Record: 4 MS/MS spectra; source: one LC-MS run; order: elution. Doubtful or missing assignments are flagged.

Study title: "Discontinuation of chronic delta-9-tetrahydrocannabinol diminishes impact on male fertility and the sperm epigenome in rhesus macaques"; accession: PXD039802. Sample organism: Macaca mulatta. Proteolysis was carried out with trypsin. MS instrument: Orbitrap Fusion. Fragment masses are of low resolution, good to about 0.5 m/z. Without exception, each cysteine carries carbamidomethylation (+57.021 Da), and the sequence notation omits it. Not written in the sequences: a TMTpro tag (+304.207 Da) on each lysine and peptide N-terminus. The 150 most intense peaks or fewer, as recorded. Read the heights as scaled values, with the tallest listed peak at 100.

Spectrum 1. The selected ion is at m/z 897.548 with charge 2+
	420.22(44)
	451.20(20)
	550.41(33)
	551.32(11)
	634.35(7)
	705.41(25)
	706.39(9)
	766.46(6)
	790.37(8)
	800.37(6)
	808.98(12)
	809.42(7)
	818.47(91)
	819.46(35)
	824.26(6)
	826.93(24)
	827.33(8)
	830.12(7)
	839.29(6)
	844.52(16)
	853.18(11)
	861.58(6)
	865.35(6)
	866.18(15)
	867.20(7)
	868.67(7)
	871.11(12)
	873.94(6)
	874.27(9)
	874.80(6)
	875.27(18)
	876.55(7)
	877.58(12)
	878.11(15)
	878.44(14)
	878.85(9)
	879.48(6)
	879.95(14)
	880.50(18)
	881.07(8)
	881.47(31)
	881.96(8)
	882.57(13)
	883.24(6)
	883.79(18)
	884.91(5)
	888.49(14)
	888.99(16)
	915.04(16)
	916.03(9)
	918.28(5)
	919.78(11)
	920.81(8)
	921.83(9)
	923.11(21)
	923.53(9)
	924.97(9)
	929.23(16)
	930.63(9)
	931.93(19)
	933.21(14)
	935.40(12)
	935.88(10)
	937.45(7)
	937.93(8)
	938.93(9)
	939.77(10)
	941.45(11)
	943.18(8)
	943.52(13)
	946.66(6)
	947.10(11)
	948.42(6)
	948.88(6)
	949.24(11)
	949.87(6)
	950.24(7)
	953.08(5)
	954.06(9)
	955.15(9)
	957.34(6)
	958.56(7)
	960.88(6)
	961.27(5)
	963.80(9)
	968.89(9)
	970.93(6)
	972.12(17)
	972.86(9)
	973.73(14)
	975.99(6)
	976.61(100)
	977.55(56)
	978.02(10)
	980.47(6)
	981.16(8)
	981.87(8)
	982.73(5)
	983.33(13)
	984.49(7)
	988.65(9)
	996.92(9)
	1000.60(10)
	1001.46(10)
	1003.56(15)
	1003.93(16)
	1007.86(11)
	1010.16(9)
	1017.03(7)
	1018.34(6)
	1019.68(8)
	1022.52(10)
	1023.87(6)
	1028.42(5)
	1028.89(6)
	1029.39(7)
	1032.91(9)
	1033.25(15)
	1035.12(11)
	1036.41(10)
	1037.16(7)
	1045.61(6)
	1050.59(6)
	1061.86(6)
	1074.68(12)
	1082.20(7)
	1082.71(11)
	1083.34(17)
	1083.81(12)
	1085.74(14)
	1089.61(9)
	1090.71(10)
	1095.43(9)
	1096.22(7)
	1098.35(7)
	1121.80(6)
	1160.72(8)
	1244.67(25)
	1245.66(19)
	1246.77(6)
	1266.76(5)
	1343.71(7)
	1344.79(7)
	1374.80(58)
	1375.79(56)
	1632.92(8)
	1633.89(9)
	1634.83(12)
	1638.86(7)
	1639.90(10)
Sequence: N(+0.98)TLAIPLTDVK (confidence 99%)
Annotation: 420.22 -> b1 | 451.20 -> y1 | 550.41 -> y2 | 551.32 -> y2 isotope | 634.35 -> b3 | 705.41 -> b4 | 706.39 -> b4 isotope | 766.46 -> y4 | 800.37 -> b5-H2O | 818.47 -> b5 | 819.46 -> b5 isotope | 861.58 -> y5-H2O | 888.49 -> prec-H2O^2 | 958.56 -> y6-H2O | 976.61 -> y6 | 977.55 -> y6 isotope | 1089.61 -> y7 | 1160.72 -> y8 | 1244.67 -> b9 | 1245.66 -> b9 isotope | 1343.71 -> b10 | 1344.79 -> b10 isotope | 1374.80 -> y10 | 1375.79 -> y10 isotope

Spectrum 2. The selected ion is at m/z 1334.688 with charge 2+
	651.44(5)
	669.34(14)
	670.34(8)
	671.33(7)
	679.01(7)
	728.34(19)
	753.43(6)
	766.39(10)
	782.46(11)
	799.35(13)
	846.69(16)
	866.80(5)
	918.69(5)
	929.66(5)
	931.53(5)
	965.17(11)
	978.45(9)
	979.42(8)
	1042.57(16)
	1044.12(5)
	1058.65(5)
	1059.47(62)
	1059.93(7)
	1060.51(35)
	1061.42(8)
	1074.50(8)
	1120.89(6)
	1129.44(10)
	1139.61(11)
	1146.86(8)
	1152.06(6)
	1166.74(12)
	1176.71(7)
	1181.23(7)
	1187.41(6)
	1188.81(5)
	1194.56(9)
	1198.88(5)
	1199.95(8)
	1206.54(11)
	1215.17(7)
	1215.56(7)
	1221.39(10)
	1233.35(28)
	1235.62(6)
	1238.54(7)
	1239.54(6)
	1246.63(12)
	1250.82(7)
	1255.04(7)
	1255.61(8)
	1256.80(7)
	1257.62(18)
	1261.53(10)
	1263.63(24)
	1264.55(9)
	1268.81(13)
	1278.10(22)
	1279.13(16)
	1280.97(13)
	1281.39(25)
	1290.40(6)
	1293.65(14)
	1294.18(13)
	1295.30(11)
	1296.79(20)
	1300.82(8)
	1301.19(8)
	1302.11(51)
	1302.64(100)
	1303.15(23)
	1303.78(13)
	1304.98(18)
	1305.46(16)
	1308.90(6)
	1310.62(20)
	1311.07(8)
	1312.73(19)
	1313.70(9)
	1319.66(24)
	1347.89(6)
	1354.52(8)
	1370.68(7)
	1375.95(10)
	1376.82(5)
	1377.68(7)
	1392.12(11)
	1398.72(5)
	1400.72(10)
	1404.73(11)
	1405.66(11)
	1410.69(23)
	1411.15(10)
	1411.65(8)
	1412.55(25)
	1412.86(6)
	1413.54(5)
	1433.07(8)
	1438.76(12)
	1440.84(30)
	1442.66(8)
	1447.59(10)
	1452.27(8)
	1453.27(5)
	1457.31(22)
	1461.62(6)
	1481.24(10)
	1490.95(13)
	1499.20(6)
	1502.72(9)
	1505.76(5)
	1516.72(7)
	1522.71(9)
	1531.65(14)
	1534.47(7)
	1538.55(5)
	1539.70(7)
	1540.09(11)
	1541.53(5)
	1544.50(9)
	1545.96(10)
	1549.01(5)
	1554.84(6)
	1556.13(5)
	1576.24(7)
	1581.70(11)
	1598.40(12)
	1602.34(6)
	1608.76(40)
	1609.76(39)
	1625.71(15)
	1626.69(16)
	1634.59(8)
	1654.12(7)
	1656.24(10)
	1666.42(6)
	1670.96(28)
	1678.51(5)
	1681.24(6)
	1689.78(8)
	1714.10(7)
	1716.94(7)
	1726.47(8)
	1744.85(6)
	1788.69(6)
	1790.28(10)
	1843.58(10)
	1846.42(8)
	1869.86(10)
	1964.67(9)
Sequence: YSNIM(+15.99)ISQ(+0.98)FGFPYANYK (confidence 55%) / YSNIM(+15.99)ISQFGFPYANYK as its M+1 isotope (confidence 35%)
Annotation for the leading candidate: 651.44 -> b3-H2O | 669.34 -> b3 | 728.34 -> y3 | 782.46 -> b4 | 799.35 -> y4 | 1042.57 -> b6 | 1059.47 -> y6 | 1129.44 -> b7 | 1206.54 -> y7 | 1246.63 -> y8-NH3 | 1263.63 -> y8 | 1264.55 -> y8 isotope | 1377.68 -> a9 | 1405.66 -> b9 | 1410.69 -> y9 | 1522.71 -> y10-NH3 | 1539.70 -> y10 | 1608.76 -> y11-H2O | 1689.78 -> b12-NH3 | 1869.86 -> b13

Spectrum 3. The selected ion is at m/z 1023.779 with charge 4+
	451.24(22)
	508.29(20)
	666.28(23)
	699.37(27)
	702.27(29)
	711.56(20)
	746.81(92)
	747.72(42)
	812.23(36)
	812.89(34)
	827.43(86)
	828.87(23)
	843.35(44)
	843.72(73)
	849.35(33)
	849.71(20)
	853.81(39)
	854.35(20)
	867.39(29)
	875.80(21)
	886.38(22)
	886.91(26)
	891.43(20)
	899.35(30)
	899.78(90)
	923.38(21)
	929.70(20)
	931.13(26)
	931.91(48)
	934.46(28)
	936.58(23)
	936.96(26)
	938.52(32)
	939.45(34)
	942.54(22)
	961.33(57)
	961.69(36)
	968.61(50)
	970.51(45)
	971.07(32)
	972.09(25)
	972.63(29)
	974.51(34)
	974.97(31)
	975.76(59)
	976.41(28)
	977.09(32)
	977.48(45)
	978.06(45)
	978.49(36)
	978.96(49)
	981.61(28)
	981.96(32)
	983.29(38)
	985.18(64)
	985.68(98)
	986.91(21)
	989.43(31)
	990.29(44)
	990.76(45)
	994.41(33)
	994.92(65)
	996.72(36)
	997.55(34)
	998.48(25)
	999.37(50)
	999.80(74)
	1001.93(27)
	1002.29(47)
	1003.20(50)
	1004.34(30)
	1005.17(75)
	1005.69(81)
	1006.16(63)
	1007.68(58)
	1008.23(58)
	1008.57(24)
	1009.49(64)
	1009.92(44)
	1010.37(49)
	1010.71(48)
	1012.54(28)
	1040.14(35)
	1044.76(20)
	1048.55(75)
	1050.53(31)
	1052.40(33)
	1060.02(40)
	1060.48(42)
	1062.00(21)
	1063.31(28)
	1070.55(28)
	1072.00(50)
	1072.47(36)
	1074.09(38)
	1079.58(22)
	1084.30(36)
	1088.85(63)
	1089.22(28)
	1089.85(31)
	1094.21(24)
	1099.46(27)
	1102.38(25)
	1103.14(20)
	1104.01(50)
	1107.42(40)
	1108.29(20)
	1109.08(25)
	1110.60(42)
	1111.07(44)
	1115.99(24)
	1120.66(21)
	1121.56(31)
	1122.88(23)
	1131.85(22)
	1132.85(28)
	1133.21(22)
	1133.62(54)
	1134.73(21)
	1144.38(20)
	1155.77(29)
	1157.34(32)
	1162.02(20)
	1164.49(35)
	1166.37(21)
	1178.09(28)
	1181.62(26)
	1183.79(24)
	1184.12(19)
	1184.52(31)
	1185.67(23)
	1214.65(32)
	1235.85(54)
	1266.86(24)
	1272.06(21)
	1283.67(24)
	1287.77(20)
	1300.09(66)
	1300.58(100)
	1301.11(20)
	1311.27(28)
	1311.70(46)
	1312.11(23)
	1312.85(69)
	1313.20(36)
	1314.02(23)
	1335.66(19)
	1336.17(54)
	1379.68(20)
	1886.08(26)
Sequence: LTFGESLMTHAMTFTAVSEKDDQDGAFTK as its M+1 isotope (confidence 99%)
Annotation: 451.24 -> y1 | 666.28 -> b3 | 699.37 -> y3 | 711.56 -> b10^2 | 827.43 -> y5 | 867.39 -> y18^3 or y10^2 | 936.58 -> b14^2 or y20^3 | 939.45 -> b6 | 942.54 -> y6 | 1060.48 -> y14^2 | 1070.55 -> y7 | 1072.00 -> b17^2 | 1089.22 -> b24^3 | 1111.07 -> y15^2 | 1115.99 -> b18^2 | 1131.85 -> b26^3 | 1184.52 -> y16^2 | 1283.67 -> y9-NH3 | 1300.09 -> y18^2 | 1300.58 -> y9 | 1336.17 -> y19^2

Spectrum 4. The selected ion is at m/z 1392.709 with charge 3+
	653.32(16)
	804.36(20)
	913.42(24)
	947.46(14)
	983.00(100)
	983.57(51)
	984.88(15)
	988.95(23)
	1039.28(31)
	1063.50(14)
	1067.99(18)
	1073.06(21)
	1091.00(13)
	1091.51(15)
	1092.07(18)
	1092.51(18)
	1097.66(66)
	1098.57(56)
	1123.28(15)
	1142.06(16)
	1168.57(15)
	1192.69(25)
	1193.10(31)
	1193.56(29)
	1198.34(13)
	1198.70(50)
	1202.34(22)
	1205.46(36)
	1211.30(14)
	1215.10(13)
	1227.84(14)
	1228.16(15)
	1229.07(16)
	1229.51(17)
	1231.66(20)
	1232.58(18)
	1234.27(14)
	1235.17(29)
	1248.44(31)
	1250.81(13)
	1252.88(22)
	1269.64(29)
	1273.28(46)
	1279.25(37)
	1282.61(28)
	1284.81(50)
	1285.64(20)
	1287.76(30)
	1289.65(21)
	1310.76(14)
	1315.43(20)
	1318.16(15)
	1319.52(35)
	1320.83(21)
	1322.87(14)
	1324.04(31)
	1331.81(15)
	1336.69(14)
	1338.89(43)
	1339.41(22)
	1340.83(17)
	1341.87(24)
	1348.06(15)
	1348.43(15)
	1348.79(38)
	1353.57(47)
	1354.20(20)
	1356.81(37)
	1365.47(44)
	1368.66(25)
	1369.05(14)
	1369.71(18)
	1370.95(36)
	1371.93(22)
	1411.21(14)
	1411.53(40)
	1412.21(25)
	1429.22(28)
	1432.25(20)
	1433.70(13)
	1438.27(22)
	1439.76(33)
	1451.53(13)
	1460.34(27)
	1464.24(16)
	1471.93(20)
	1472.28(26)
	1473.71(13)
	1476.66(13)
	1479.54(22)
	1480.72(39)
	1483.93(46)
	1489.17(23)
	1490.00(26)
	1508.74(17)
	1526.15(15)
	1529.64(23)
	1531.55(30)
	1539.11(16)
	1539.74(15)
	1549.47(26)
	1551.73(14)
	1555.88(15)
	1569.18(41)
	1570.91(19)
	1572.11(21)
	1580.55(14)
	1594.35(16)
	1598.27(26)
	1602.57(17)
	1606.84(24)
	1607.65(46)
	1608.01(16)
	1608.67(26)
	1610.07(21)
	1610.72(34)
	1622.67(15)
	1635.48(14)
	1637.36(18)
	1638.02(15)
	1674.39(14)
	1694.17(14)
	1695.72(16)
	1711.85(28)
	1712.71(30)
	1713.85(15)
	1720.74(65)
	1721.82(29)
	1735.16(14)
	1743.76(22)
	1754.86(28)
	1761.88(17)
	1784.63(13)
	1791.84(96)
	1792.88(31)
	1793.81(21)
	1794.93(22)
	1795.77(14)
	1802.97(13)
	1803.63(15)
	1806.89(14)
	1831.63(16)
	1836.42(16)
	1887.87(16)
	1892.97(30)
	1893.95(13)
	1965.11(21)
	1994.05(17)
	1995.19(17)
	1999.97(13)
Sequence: AFDFQGTCNYVLATTGCPGVNTQGLTPFTVTTK as its M+1 isotope (confidence 90%)
Annotation: 653.32 -> y3 | 913.42 -> b5 | 983.00 -> y16^2 | 1091.51 -> y18^2 | 1097.66 -> y7 | 1098.57 -> y7 isotope | 1142.06 -> y19^2 | 1193.10 -> y20^2 | 1198.70 -> y8 | 1228.16 -> y21^2 | 1284.81 -> y22^2 | 1289.65 -> b21^2 | 1489.17 -> b25^2 | 1508.74 -> b10 | 1539.74 -> b26^2 | 1607.65 -> b11 | 1711.85 -> y13 | 1712.71 -> y13 isotope | 1720.74 -> b12 | 1721.82 -> b12 isotope | 1761.88 -> b30^2 | 1791.84 -> b13 | 1792.88 -> b13 isotope | 1892.97 -> b14 | 1893.95 -> b14 isotope | 1965.11 -> y16